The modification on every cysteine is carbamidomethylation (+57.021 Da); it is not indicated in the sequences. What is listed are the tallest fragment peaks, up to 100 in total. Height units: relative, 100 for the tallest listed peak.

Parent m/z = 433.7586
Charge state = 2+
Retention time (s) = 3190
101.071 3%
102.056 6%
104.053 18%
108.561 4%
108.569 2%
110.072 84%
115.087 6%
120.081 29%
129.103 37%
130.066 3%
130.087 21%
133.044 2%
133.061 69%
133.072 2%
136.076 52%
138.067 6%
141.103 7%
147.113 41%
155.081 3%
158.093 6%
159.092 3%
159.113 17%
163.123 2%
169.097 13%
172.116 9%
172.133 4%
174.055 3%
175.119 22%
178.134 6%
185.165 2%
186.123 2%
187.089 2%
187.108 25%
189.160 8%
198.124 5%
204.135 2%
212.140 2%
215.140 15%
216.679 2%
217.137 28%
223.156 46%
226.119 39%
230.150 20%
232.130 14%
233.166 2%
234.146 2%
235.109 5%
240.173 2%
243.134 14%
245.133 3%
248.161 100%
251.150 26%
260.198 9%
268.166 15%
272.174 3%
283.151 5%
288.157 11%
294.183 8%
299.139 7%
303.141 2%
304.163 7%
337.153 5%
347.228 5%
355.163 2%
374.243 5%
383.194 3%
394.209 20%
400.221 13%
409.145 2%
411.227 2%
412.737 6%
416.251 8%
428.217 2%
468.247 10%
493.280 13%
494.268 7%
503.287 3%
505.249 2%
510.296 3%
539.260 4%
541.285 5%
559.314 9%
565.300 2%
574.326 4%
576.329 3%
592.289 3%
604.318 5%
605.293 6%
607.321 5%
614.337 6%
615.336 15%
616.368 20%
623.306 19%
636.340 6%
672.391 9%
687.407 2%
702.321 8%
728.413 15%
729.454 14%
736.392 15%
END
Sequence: HLLENIK
Posterior probability: 90%
Other contenders: none
PTMs: none; Chemical formula: C39H67N11O11; Precursor error: +0.6 ppm; Order not shown by the fragments: none
Identified fragments: 110.072 is immonium H; 223.156 is a2; 147.113 is y1; 129.103 is y1-H2O; 251.150 is b2; 130.087 is y1-NH3; 616.368 is y5; 729.454 is y6; 493.280 is b4; 260.198 is y2; 304.163 is b5²⁺; 102.056 is immonium E; 607.321 is b5; 374.243 is y3; 503.287 is y4

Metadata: Recorded for this sample: organism: Gallus gallus; fraction: high-pH fraction 7. Digestion was done with trypsin. Data were collected with HCD fragmentation on Q Exactive.